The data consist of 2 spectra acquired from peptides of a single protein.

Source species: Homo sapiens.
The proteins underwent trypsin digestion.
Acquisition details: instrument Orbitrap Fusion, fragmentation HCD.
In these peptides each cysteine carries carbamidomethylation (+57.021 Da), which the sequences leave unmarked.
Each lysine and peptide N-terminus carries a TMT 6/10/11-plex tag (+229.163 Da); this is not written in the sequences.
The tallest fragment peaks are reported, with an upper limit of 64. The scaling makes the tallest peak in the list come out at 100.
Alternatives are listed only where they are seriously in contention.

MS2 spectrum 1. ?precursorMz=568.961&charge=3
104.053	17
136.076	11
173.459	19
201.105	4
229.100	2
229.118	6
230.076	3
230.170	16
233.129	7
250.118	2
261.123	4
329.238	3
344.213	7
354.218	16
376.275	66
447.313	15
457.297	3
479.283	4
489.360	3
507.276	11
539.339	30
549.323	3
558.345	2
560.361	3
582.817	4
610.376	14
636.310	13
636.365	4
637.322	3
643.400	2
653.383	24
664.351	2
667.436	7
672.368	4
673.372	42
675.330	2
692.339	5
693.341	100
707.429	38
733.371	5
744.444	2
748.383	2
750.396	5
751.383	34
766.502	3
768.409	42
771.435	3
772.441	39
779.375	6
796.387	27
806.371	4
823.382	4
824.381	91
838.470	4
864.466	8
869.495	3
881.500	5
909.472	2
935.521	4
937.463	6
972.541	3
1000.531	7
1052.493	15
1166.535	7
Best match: NYEGMIDNYK [99%]
Peak assignments: 104.053 imm. M | 136.076 imm. Y | 229.118 internal ID | 230.076 internal DN | 230.170 intact tag | 344.213 b1 | 376.275 y1 | 479.283 a2 | 507.276 b2 | 539.339 y2 | 653.383 y3 | 675.330 b4-H2O | 693.341 b4 | 750.396 y4-H2O | 751.383 y4-NH3 | 768.409 y4 | 796.387 a5 | 806.371 b5-H2O | 824.381 b5 | 864.466 y5-NH3 | 881.500 y5 | 909.472 a6 | 937.463 b6 | 1052.493 b7 | 1166.535 b8
Looks chimeric with: VTGADVPMPYAK (3+, m/z 569.66): 447.313 y2 | 558.345 b4 | 610.376 y3 | 673.372 b5 | 707.429 y4 | 772.441 b6 | 838.470 y5 | 869.495 b7 | 935.521 y6 | 1000.531 b8

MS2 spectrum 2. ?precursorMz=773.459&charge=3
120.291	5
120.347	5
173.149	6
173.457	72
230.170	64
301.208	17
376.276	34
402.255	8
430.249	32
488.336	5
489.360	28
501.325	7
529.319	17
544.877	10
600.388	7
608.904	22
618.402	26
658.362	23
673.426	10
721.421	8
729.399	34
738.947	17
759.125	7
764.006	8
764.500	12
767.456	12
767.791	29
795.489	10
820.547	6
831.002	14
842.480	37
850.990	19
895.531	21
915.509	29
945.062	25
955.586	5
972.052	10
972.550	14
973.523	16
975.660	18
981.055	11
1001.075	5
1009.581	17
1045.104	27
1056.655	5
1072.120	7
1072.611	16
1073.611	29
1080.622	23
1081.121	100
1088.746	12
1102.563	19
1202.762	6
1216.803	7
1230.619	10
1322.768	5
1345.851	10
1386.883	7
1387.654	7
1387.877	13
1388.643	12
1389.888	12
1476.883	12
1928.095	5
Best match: AEVEAIMEQLKELK [99%]
Peak assignments: 230.170 intact tag | 301.208 b1 | 376.276 y1 | 402.255 a2 | 430.249 b2 | 488.336 y4²⁺ | 489.360 y2 | 501.325 a3 | 529.319 b3 | 544.877 y5²⁺ | 600.388 y3-H2O | 608.904 y6²⁺ | 618.402 y3 | 658.362 b4 | 673.426 y7²⁺ | 729.399 b5 | 738.947 y8²⁺ | 767.456 precursor-H2O³⁺ | 767.791 precursor-NH3³⁺ | 795.489 y9²⁺ | 831.002 y10²⁺ | 842.480 b6 | 850.990 b11²⁺ | 895.531 y11²⁺ | 915.509 b12²⁺ | 945.062 y12²⁺ | 972.052 b13²⁺ | 972.550 b13²⁺ iso1 | 973.523 b7 | 975.660 y4 | 1001.075 y13-NH3²⁺ | 1009.581 y13²⁺ | 1088.746 y5 | 1102.563 b8 | 1216.803 y6 | 1230.619 b9 | 1345.851 y7 | 1476.883 y8

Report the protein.
Outer dense fiber protein 2 (ODF2, Q5BJF6).

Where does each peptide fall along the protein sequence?
AEVEAIMEQLKELK (379-392), NYEGMIDNYK (538-547).

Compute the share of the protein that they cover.
Of 829 residues, they cover 24 (3%).